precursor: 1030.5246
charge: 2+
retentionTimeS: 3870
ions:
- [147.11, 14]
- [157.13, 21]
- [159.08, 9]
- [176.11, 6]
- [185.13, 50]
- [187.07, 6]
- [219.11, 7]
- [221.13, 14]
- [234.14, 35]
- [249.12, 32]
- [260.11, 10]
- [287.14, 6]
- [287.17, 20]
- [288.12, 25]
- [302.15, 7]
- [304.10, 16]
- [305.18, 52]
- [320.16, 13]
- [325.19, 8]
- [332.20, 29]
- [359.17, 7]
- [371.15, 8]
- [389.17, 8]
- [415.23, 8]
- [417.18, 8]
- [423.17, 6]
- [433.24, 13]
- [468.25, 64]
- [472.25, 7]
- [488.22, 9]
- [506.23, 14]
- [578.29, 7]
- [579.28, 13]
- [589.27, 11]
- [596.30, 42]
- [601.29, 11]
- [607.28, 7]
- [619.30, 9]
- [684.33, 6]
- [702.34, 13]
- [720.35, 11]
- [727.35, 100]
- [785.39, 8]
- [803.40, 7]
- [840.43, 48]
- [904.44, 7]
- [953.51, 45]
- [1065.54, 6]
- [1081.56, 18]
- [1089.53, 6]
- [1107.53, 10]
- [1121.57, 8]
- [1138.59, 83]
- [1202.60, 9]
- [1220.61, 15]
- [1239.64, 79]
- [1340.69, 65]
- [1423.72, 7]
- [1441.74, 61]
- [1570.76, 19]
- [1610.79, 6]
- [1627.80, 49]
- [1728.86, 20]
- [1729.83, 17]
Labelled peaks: 147.11 -> y1 +K | 234.14 -> y2 +S | 305.18 -> y3 +A | 468.25 -> y4 +Y | 596.30 -> y5 +Q | 727.35 -> y6 +M | 840.43 -> y7 +I | 953.51 -> y8 +L | 1081.56 -> y9 +Q | 1138.59 -> y10 +G | 1239.64 -> y11 +T | 1340.69 -> y12 +T | 1441.74 -> y13 +T | 1627.80 -> y15 +GE | 1728.86 -> y16 +T | 185.13 -> b2 +IA | 332.20 -> b3 +F | 433.24 -> b4 +T | 720.35 -> b7 +GET | 1107.53 -> b11 | 1220.61 -> b12 +L | 287.17 -> y3-H2O | 578.29 -> y5-H2O | 579.28 -> y5-NH3 | 1121.57 -> y10-NH3 | 1423.72 -> y13-H2O | 1610.79 -> y15-NH3 | 415.23 -> b4-H2O | 472.25 -> b5-H2O | 702.34 -> b7-H2O | 803.40 -> b8-H2O | 904.44 -> b9-H2O | 1089.53 -> b11-H2O | 1202.60 -> b12-H2O | 157.13 -> a2 | 159.08 -> int(TG) | 187.07 -> int(GE) | 219.11 -> int(AF) | 221.13 -> int(FT-CO) | 249.12 -> int(FT) | 260.11 -> int(MQ) | 288.12 -> int(TGE) | 302.15 -> int(AFT-H2O) | 320.16 -> int(AFT) | 389.17 -> int(TGET) | 423.17 -> int(MQY)
Best candidate: IAFTGETTTGQLIMQYASK
Confidence: near certain, 99%
Monoisotopic mass: 2059.0296 Da
Precursor error: +2.5 ppm
Matched intensity: 87%
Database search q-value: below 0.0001
From protein: Aldehyde dehydrogenase (SAMN05192540_2113, A0A1H4P0S4)
Position in protein: 238-256

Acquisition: This one is from Maribacter sp. MAR_2009_72. Recorded for this sample: strain: MAR_2009_72 (DSM 29384); material: cells; medium: HaHa_100V with 0.3 g/L casamino acids; treatment: galactose; dose: 2 g/L; time: harvest at OD600 0.25. The peptides come from proteins digested with trypsin. Peptides were fragmented with HCD and the spectra were recorded on Q Exactive HF.